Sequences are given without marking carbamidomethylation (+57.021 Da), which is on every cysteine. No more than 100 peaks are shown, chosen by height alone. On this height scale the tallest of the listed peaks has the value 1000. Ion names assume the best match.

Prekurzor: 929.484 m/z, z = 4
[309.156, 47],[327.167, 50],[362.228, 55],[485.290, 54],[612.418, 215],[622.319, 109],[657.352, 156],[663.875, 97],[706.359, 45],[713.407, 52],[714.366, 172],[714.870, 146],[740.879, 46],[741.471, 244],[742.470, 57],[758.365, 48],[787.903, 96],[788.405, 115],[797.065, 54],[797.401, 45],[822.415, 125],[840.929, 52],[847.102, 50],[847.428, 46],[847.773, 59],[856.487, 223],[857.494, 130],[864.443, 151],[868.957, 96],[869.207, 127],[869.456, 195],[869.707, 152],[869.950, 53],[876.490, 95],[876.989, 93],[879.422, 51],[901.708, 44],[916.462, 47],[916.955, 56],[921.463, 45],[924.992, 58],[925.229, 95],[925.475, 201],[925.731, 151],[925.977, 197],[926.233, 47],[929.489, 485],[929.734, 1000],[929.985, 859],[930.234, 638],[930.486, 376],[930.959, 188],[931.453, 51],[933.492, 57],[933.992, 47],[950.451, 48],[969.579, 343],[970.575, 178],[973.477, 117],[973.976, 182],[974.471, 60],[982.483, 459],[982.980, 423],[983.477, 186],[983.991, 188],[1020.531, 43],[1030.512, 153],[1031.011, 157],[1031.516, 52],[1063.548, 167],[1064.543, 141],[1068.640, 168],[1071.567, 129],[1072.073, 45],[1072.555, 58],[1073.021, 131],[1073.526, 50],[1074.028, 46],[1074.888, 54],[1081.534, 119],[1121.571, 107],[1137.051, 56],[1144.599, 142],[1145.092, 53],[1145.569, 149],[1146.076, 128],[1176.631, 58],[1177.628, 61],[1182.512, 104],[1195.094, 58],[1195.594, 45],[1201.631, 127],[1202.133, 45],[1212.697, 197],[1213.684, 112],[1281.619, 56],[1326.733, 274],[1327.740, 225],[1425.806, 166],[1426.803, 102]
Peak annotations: y5 at 612.42 | y6 at 741.47 | y7 at 856.49 | y8 at 969.58 | y8^2+ at 485.29 | y9 at 1068.64 | y11 at 1212.70 | y12 at 1326.73 | y12^2+ at 663.88 | y13 at 1425.81 | y13^2+ at 713.41 | y16^2+ at 876.49 | y17^2+ at 933.49 | y21^2+ at 1144.60 | y22^2+ at 1201.63 | y23^3+ at 847.10 | y29^3+ at 1074.89 | y31^4+ at 868.96 | b5 at 622.32 | b7 at 879.42 | b8 at 950.45 | b9 at 1063.55 | b10 at 1176.63 | b11^2+ at 657.35 | b12^2+ at 714.37 | b13^2+ at 787.90 | b16^2+ at 925.48 | b17^2+ at 982.48 | b19^2+ at 1081.53 | b20^2+ at 1145.57 | b21^2+ at 1195.09 | b21^3+ at 797.07 | y6-H2O^2+ at 362.23 | b14-H2O^2+ at 822.42 | b16-H2O^2+ at 916.46 | b17-H2O^2+ at 973.48 | b17-NH3^2+ at 973.98 | b19-NH3^2+ at 1073.02 | b20-NH3^2+ at 1137.05 | precursor-H2O^4+ at 924.99 | precursor-NH3^4+ at 925.23 | precursor^4+ at 929.49 | int. PTQ-H2O at 309.16 | int. PTQ at 327.17 | b12^2+ isotope at 714.87 | y6 isotope at 742.47 | b13^2+ isotope at 788.41 | b21^3+ isotope at 797.40 | y7 isotope at 857.49 | y31^4+ isotope at 869.21 | y31^4+ 2nd isotope at 869.46 | y31^4+ 3rd isotope at 869.71 | y16^2+ isotope at 876.99 | b16^2+ isotope at 925.98 | precursor^4+ isotope at 929.73 | precursor^4+ 2nd isotope at 929.99 | precursor^4+ 3rd isotope at 930.23 | y17^2+ isotope at 933.99 | y8 isotope at 970.58 | b17-NH3^2+ isotope at 974.47 | b17^2+ isotope at 982.98 | b17^2+ 2nd isotope at 983.48 | b9 isotope at 1064.54 | b19-NH3^2+ isotope at 1073.53 | b19-NH3^2+ 2nd isotope at 1074.03 | y21^2+ isotope at 1145.09 | b20^2+ isotope at 1146.08 | b10 isotope at 1177.63 | b21^2+ isotope at 1195.59 | y22^2+ isotope at 1202.13 | y12 isotope at 1327.74 | y13 isotope at 1426.80
Best match: IEIHEQEAILHNFSSTNPTQVNGSVIDEPVRLK, firm, 99%
Modifications: none | Backbone bonds with an ion: 21 of 32 | Taxon: Homo sapiens | Precursor neutral mass: 3713.907 Da | Residues the ladder does not order: I1-E2, I3-H4, Q6-E7, S14-T16, P18-T19, G23-S24, P29-K33

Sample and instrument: The sample under study is from Homo sapiens. Conditions of this sample: treatment: SP1 motif DNA; method: label-free; reduction/alkylation: DTT and iodoacetamide. The digest was prepared with trypsin. The experiment used HCD for fragmentation.